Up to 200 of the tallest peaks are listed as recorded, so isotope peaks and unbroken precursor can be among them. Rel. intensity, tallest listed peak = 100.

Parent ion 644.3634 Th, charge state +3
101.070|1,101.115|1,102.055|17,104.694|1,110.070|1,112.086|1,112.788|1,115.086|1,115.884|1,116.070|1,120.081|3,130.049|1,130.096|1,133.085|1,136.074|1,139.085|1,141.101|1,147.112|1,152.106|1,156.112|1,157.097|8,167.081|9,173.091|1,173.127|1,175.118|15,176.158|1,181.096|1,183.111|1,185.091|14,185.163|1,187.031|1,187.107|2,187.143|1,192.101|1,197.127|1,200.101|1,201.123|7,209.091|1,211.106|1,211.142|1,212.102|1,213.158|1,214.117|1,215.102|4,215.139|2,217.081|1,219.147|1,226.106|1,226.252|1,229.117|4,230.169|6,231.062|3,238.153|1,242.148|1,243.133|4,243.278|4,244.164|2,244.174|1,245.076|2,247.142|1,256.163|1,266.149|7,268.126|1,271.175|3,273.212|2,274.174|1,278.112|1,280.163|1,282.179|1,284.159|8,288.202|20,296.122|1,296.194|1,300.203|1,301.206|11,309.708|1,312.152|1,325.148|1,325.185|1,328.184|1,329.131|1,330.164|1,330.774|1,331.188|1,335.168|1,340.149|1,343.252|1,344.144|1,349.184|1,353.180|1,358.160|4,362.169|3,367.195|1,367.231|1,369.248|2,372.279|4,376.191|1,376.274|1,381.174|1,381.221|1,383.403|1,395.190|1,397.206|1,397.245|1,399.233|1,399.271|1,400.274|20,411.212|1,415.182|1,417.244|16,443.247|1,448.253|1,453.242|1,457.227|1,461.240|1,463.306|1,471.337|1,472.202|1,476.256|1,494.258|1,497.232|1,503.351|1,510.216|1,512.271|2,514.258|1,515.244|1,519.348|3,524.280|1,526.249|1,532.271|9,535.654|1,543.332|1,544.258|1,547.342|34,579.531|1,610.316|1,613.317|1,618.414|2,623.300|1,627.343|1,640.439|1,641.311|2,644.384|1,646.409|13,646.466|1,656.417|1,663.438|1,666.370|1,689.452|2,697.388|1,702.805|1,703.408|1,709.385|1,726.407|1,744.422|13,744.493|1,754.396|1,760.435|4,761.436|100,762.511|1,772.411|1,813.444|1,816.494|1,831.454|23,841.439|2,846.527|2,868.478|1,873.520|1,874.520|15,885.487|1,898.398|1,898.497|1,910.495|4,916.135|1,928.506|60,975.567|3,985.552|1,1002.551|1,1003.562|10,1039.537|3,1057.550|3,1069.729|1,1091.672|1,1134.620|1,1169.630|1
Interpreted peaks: imm. E = 102.055, imm. R-NH3 = 112.086, imm. F = 120.081, internal PS-CO = 157.097, internal PS-H2O = 167.081, y1 = 175.118, internal PS = 185.091, internal VI-CO = 185.163, internal SV = 187.107, internal DL-CO = 201.123, internal VI = 213.158, internal VD = 215.102, internal LE-CO = 215.139, internal DE-CO = 217.081, internal VF-CO = 219.147, internal DL = 229.117, tag ion = 230.169, internal LE = 243.133, internal DE = 245.076, internal VF = 247.142, internal PSV-H2O = 266.149, y2-NH3 = 271.175, a1 = 273.212, internal PSV = 284.159, y2 = 288.202, b1 = 301.206, internal VDL = 328.184, internal DLE-H2O = 340.149, internal DLE = 358.160, internal FVD = 362.169, a2 = 372.279, internal PSVI = 397.245, y3-H2O = 399.233, b2 = 400.274, y3 = 417.244, internal VDLE = 457.227, internal VFVD = 461.240, internal PSVID = 512.271, y4-H2O = 514.258, y4-NH3 = 515.244, a3 = 519.348, y4 = 532.271, b3 = 547.342, a4 = 618.414, y5-H2O = 627.343, internal PSVIDE = 641.311, b4 = 646.409, y6-H2O = 726.407, y6 = 744.422, b5 = 761.436, y7-H2O = 813.444, y7 = 831.454, a6 = 846.527, b6 = 874.520, y8-H2O = 910.495, y8 = 928.506, a7 = 975.567, b7-H2O = 985.552, b7 = 1003.562, y9-H2O = 1039.537, y9 = 1057.550, b9-H2O = 1169.630
Likeliest peptide: [TMT6plex]-AVFVDLEPSVIDEIR, almost certain
Intensity explained: 86%; Cleavages seen: 13 of 14; Source protein: Tubulin alpha chain (NEMVEDRAFT_v1g186216, A7S6A0); Stretches of unproven order: V10-I11

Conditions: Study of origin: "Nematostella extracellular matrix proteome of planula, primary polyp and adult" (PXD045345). Sample: Nematostella vectensis. Experimental condition: material: decellularized mesoglea (extracellular matrix). Cleavage enzyme: trypsin. Instrument | Q Exactive.